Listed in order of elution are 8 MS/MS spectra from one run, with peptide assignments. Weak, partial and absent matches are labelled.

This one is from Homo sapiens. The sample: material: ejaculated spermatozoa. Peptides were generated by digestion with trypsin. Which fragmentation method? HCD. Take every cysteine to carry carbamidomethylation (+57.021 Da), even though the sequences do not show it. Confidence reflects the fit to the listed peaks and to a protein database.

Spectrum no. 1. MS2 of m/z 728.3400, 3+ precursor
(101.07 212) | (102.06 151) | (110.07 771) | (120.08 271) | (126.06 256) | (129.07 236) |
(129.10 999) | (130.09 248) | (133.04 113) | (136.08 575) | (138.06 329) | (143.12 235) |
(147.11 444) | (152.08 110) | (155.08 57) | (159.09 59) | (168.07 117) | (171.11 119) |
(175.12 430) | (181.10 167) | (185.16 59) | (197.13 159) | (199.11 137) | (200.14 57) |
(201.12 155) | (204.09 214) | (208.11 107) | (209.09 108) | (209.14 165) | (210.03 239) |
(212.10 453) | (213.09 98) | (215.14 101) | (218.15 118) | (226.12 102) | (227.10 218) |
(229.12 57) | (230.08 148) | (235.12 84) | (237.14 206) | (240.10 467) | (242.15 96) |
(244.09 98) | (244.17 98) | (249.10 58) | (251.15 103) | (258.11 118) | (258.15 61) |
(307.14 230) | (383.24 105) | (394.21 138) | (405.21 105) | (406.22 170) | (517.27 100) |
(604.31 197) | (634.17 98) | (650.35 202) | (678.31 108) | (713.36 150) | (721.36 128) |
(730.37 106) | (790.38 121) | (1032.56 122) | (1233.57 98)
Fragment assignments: 101.07 (Imm-Q), 102.06 (a1+), 129.10 (y1-H2O+), 130.09 (y1-NH3+), 147.11 (y1+), 159.09 (Imm-W), 200.14 (y2-H2O+), 201.12 (y2-NH3+), 218.15 (y2+), 240.10 (b2-H2O+), 258.11 (b2+), 517.27 (y5+), 604.31 (y6+), 678.31 (y12-NH3++), 790.38 (y7+)
Assignment: (ac)-SQIQTPNPNQDQWSGQNAK
Conf.: highly likely, 90%
Close rivals: none
Formula: C91H139N29O34

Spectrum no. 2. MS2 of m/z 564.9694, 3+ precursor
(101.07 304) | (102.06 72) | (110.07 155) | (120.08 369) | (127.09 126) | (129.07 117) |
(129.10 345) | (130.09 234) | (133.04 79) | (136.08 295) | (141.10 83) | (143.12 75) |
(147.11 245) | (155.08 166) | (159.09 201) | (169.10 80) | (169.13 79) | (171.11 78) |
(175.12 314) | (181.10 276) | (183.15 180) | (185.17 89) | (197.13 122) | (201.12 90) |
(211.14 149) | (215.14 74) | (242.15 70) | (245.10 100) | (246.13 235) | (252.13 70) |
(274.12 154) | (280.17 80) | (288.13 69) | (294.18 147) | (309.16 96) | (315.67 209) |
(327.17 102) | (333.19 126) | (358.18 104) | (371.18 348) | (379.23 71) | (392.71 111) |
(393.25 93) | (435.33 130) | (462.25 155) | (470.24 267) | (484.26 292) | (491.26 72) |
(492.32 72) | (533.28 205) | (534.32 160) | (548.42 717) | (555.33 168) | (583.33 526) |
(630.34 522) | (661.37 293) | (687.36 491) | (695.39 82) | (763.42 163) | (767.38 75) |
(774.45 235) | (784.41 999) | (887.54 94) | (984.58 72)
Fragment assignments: 101.07 (Imm-Q), 133.04 (Imm-C(cam)), 159.09 (Imm-W), 169.13 (a2+), 175.12 (y1+), 197.13 (b2+), 252.13 (int(PGP)), 309.16 (int(PTQ-H2O)), 315.67 (y5++), 327.17 (int(PTQ)), 371.18 (int(PIC)), 392.71 (y7++), 462.25 (y3+), 470.24 (b4+), 484.26 (int(PICL)), 533.28 (y4+), 555.33 (a5+), 583.33 (b5+), 630.34 (y5+), 687.36 (y6+), 763.42 (b7-H2O+), 767.38 (y7-NH3+), 784.41 (y7+)
Assignment: VPICLPTQPGPATWR
Conf.: almost certain, 99%
Close rivals: none
Formula: C77H121N21O20S

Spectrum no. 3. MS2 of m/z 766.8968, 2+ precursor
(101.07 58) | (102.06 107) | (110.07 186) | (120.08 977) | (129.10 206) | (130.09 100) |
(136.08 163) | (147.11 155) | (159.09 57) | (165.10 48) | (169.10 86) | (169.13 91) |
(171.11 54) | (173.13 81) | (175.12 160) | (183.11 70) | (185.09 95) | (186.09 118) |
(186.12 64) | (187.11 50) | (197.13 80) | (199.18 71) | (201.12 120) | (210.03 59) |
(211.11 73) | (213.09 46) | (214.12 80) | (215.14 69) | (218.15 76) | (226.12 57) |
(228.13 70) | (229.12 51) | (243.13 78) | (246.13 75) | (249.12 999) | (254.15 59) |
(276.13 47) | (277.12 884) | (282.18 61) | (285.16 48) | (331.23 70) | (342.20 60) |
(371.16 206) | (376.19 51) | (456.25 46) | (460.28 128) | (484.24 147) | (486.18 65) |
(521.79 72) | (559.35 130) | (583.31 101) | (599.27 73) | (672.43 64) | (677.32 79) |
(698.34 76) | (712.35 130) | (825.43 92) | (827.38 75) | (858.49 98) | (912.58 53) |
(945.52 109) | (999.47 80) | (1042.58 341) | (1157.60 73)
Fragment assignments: 102.06 (Imm-E), 120.08 (Imm-F), 129.10 (y1-H2O+), 130.09 (y1-NH3+), 147.11 (y1+), 185.09 (int(PS)), 201.12 (y2-NH3+), 213.09 (int(DP)), 215.14 (int(EI-CO)), 218.15 (y2+), 229.12 (int(Q(deam)V)), 243.13 (int(EI)), 249.12 (a2+), 277.12 (b2+), 331.23 (y3+), 342.20 (int(EIV)), 371.16 (int(PSGE)), 376.19 (b3+), 460.28 (y4+), 484.24 (int(PSGEI)), 521.79 (y10++), 559.35 (y5+), 583.31 (int(PSGEIV)), 672.43 (y6+), 858.49 (y8+), 945.52 (y9+), 1042.58 (y10+), 1157.60 (y11+)
Assignment: FQ(deam)VDPSGEIVELAK
Conf.: almost certain, 99%
Close rivals: none
Formula: C69H109N15O24

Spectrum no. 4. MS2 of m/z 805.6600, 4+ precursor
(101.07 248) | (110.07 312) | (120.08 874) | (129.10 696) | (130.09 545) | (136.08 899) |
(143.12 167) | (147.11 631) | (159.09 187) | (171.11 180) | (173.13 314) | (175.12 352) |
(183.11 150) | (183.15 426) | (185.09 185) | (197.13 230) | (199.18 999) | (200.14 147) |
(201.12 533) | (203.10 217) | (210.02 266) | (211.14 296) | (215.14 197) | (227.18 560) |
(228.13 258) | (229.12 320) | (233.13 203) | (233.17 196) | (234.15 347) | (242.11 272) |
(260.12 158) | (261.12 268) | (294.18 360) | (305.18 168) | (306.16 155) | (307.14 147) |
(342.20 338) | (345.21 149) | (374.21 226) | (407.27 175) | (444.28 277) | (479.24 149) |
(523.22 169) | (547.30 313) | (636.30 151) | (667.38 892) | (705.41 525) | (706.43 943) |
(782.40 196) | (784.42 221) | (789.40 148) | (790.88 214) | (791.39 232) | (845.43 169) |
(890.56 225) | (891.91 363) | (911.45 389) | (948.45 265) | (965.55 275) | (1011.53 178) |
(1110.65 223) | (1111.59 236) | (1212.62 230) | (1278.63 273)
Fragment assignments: 101.07 (Imm-Q), 129.10 (y1-H2O+), 130.09 (y1-NH3+), 136.08 (Imm-Y), 147.11 (y1+), 199.18 (a2+), 227.18 (b2+), 234.15 (y2+), 305.18 (y3+), 342.20 (b3+), 547.30 (y5+), 784.42 (b7+), 790.88 (y14++), 791.39 (y14++ isotope), 891.91 (y16++), 948.45 (y17++), 1278.63 (y11+)
Assignment: ILDINSQVQQALLSDTSNPAYREDIEASK isolated at M+1
Conf.: highly likely, 85%
Close rivals: none
Formula: C137H224N38O51

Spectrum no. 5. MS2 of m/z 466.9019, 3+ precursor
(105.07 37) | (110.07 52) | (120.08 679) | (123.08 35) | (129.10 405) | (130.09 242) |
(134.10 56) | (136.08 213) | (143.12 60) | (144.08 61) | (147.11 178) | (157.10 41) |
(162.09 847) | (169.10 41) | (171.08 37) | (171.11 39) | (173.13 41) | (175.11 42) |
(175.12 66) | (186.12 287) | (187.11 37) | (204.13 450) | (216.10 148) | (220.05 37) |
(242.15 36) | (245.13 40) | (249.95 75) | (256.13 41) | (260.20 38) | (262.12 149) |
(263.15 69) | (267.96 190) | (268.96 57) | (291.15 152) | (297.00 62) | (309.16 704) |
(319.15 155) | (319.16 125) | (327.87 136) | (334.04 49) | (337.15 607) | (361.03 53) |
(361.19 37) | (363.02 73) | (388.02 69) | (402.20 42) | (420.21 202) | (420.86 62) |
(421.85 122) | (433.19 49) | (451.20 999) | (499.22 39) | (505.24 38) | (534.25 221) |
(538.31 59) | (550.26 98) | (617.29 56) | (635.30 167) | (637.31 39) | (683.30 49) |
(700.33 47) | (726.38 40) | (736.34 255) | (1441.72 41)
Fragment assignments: 120.08 (Imm-F), 129.10 (y1-H2O+), 130.09 (y1-NH3+), 147.11 (y1+), 162.09 (a1+), 186.12 (y2-H2O+), 187.11 (y2-NH3+), 204.13 (y2+), 216.10 (int(TN)), 262.12 (int(FN)), 309.16 (a2+), 319.15 (b2-H2O+), 319.16 (y3+), 337.15 (b2+), 361.19 (int(FNV)), 402.20 (y4-H2O+), 420.21 (y4+), 433.19 (b3-H2O+), 451.20 (b3+), 534.25 (y5+), 550.26 (b4+), 617.29 (y6-H2O+), 635.30 (y6+), 736.34 (y7+)
Assignment: (ac)-FFNVLTTNTDGK
Conf.: almost certain, 99%
Close rivals: none
Formula: C63H95N15O21

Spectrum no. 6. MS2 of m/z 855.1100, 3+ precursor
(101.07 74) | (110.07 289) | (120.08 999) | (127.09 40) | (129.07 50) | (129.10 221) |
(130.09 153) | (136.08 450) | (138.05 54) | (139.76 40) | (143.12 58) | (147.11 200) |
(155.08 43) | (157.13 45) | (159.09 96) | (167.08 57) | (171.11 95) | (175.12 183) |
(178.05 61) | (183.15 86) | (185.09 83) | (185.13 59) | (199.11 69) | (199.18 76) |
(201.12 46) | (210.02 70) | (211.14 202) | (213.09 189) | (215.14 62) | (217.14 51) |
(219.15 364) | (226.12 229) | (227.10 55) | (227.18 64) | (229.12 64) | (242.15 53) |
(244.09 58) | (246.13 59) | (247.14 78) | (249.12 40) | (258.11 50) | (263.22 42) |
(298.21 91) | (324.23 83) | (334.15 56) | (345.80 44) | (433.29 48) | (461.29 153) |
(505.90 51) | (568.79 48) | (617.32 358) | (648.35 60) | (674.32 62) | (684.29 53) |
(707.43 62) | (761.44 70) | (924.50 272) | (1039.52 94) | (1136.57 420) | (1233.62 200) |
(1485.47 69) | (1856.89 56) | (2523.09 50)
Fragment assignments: 101.07 (Imm-Q), 110.07 (Imm-H), 120.08 (Imm-F), 136.08 (Imm-Y), 175.12 (y1+), 183.15 (int(PL-CO)), 185.09 (int(PD-CO)), 199.18 (int(LL-CO)), 201.12 (int(LS)), 211.14 (int(PL)), 213.09 (int(PD)), 219.15 (a2+), 226.12 (int(PQ)), 227.18 (int(LL)), 247.14 (b2+), 324.23 (int(PLL)), 568.79 (y9++), 617.32 (y10++), 648.35 (y5+), 707.43 (b6+), 761.44 (y6+), 924.50 (y7+), 1039.52 (y8+), 1136.57 (y9+), 1233.62 (y10+)
Assignment: VFPLLHPQYSFPPDYLLCLSR isolated at M+1
Conf.: about even, 45%
Close rivals: VFPLLHPQ(deam)YSFPPDYLLCLSR [about even, 45%]

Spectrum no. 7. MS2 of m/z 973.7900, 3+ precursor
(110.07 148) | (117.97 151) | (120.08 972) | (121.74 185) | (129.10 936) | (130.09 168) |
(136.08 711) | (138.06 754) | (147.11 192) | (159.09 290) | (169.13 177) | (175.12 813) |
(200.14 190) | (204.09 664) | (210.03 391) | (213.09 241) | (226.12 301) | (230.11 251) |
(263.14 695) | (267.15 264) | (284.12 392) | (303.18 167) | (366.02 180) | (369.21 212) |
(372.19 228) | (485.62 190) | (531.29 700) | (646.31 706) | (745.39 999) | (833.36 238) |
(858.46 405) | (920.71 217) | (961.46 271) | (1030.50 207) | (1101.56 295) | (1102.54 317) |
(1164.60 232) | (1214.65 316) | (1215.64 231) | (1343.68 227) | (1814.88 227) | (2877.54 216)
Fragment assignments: 129.10 (a2+), 175.12 (y1+), 303.18 (y2+), 531.29 (y4+), 646.31 (y5+), 745.39 (y6+), 858.46 (y7+), 1101.56 (y9+), 1214.65 (y10+), 1343.68 (y11+)
Assignment: VGDTEDNM(ox)DNILDKELENIVDEVQR
Conf.: highly likely, 90%
Close rivals: none
Formula: C119H195N33O50S

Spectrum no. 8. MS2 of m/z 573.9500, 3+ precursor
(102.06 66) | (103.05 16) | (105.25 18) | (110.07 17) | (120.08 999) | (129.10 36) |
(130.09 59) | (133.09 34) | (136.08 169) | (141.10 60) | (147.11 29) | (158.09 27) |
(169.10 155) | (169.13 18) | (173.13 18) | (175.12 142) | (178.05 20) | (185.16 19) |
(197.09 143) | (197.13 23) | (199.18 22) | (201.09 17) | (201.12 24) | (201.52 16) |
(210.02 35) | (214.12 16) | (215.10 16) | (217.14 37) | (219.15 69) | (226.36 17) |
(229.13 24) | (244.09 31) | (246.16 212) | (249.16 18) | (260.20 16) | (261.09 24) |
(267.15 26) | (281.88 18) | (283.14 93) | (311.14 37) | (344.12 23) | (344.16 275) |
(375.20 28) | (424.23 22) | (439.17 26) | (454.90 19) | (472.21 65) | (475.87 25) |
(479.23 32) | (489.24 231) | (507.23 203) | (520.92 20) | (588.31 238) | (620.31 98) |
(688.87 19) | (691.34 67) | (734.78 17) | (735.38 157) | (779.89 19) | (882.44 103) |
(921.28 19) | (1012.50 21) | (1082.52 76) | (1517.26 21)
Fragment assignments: 102.06 (Imm-E), 120.08 (Imm-F), 136.08 (Imm-Y), 158.09 (y1-NH3+), 175.12 (y1+), 197.09 (b2-H2O+), 201.09 (int(AE)), 214.12 (int(VN)), 215.10 (b2+), 229.13 (y2-NH3+), 244.09 (int(NE)), 246.16 (y2+), 283.14 (int(FY-CO)), 311.14 (int(FY)), 344.16 (b3-H2O+), 375.20 (y3+), 424.23 (int(FYL)), 472.21 (y4-NH3+), 489.24 (y4+), 507.23 (b4-H2O+), 588.31 (y5+), 620.31 (b5-H2O+), 691.34 (b6-H2O+), 735.38 (y6+), 779.89 (y13-H2O++), 882.44 (y7+), 1082.52 (y9+)
Assignment: (ac)-TAFYLAEFFVNEAR
Conf.: almost certain, 99%
Close rivals: none
Formula: C82H114N18O23